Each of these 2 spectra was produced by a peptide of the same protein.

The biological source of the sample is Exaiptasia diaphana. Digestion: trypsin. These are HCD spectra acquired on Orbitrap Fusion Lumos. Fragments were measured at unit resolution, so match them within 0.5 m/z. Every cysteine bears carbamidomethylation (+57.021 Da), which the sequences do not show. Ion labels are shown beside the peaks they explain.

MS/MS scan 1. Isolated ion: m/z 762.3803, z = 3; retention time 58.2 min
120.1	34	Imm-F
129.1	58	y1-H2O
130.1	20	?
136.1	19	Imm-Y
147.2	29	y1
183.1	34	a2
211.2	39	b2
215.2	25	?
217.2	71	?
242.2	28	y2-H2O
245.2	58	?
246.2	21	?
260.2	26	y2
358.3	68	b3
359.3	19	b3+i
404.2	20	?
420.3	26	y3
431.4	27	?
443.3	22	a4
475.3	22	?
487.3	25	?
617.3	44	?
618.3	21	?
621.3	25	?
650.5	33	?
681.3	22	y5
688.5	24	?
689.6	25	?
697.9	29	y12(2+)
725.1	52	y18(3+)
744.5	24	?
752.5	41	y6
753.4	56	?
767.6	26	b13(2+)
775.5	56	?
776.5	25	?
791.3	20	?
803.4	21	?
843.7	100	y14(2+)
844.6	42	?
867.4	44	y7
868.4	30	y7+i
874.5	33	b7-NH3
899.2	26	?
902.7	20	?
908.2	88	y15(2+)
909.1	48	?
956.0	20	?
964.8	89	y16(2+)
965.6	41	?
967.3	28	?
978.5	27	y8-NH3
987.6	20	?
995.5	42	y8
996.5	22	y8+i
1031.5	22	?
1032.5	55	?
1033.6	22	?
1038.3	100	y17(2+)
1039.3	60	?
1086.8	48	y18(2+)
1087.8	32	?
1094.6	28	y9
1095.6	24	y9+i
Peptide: LPFIEYQGDKVQDANFCIK, 99%

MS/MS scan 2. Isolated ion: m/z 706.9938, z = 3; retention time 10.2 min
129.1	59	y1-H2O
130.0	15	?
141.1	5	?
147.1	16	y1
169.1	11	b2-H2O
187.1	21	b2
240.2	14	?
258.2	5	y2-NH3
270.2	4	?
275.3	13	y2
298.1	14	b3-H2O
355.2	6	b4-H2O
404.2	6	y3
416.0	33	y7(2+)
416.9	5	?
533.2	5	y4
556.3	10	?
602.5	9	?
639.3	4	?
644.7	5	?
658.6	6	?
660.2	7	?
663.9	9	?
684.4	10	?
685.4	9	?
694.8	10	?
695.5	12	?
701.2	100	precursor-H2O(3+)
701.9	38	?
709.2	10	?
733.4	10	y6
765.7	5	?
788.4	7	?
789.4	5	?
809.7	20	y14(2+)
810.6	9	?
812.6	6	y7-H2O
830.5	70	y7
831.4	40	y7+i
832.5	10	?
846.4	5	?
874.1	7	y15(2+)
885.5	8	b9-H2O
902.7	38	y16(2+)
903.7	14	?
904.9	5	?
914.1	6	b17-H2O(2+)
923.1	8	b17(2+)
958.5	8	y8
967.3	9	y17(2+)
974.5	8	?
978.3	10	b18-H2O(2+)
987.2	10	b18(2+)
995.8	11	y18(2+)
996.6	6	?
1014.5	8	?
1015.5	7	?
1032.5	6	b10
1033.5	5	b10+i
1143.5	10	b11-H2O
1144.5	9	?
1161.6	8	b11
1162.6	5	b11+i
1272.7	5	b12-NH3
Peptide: EGEGESDKAEEKPAEEEKK, 99%

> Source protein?
Failed axon connections protein (A0A913XQ18).

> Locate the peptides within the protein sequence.
LPFIEYQGDKVQDANFCIK (110-128), EGEGESDKAEEKPAEEEKK (327-345).

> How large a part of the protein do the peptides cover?
The peptides include 38 of the 399 residues of the protein (10%).